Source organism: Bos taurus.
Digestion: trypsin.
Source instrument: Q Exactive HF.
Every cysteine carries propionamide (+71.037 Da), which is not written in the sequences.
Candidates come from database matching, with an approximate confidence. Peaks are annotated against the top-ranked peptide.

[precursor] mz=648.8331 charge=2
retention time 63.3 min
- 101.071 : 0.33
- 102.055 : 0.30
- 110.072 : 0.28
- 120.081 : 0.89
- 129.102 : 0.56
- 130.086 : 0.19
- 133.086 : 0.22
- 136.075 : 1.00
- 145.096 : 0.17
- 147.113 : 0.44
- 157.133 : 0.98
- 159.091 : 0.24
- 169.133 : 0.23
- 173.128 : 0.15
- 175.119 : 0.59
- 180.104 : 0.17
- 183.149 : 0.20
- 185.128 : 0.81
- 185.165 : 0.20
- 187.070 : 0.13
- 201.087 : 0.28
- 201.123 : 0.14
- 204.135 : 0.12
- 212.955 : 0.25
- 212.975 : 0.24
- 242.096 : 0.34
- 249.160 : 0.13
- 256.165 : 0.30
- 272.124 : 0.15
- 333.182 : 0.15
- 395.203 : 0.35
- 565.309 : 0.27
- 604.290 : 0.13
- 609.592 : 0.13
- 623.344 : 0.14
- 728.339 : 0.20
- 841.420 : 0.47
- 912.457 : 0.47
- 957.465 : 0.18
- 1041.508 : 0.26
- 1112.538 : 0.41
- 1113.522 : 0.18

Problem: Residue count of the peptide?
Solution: Residues: 12.

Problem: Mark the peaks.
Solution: 175.12 [y1 +R]; 395.20 [y3 +GY]; 565.31 [y5 +GL]; 728.34 [y6 +M[Dioxidation]]; 841.42 [y7 +L]; 912.46 [y8 +A]; 1041.51 [y9 +E]; 1112.54 [y10 +A]; 185.13 [b2 +AL]; 256.17 [b3 +A]; 157.13 [a2]; 201.09 [internal AE]; 272.12 [internal AEA]; 102.06 [immonium E]; 136.08 [immonium Y]

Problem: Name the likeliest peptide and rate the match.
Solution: ALAEALM[Dioxidation]GLGYR
Confidence: 0.90

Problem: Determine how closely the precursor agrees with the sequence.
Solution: The error is -2.1 ppm relative to the theoretical m/z of 648.8345.

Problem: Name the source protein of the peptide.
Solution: Serine hydroxymethyltransferase, cytosolic (SHMT1, Q5E9P9), residues 337 to 348.

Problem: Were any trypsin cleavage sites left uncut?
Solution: No site was missed.